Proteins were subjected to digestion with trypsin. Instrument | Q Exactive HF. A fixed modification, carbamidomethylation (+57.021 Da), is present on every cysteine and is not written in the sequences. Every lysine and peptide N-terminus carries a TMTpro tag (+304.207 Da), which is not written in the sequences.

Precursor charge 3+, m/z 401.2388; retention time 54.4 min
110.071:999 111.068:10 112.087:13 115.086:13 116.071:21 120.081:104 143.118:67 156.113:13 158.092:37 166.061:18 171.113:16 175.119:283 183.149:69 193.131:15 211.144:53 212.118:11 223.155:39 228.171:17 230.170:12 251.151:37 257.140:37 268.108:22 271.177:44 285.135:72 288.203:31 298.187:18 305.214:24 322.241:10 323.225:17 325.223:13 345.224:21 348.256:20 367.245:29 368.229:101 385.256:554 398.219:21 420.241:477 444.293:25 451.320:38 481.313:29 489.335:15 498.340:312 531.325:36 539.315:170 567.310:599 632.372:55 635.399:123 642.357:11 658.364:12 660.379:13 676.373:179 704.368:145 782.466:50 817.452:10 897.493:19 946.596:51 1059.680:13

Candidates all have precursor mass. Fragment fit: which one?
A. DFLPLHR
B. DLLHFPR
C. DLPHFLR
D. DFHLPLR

D, i.e. DFHLPLR.

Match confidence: confident
Peaks accounted for:
110.07 → imm(H)
567.31 → b2
385.26 → y3
420.24 → b1
498.34 → y4
175.12 → y1
676.37 → a3
539.32 → a2
704.37 → b3
635.40 → y5
120.08 → imm(F)
368.23 → y3-NH3
285.14 → internal FH
183.15 → internal LP-CO
211.14 → internal LP
782.47 → y6
271.18 → y2-NH3
223.16 → internal HL-CO
158.09 → y1-NH3
251.15 → internal HL
257.14 → internal FH-CO
288.20 → y2
367.25 → y3-H2O
481.31 → y4-NH3
305.21 → cleaved tag
398.22 → internal FHL
193.13 → y3^2
112.09 → imm(R-NH3)
817.45 → b4